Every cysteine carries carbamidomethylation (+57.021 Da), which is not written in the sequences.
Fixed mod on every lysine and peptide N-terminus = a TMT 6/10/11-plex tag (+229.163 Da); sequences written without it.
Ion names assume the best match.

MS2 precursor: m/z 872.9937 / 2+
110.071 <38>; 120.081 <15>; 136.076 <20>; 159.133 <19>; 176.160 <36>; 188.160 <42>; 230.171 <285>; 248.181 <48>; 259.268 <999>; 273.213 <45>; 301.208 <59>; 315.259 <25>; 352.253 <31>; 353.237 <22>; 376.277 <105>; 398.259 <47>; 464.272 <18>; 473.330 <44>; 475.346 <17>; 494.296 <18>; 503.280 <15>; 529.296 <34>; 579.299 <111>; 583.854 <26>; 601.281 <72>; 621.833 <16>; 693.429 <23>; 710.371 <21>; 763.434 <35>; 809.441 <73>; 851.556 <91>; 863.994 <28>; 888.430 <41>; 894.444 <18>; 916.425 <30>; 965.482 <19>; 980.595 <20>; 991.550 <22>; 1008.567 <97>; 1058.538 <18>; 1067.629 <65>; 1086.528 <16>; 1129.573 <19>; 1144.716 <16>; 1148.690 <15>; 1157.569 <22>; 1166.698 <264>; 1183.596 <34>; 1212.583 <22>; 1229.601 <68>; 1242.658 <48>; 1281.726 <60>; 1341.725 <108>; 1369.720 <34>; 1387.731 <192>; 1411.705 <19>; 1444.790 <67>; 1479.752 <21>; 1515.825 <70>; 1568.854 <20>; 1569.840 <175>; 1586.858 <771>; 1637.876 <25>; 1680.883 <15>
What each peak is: nothing assigned
Best hit: unidentified
Observed mass: 1743.973 Da

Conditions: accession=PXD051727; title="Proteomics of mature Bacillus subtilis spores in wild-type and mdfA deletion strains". Sample species: Bacillus subtilis PY79. Sample details: strain: PY79; material: mature spores; extract: high pH reversed-phase peptide fraction; fraction: 4. The digest was prepared with trypsin. Mass spectrometer used: Orbitrap Fusion.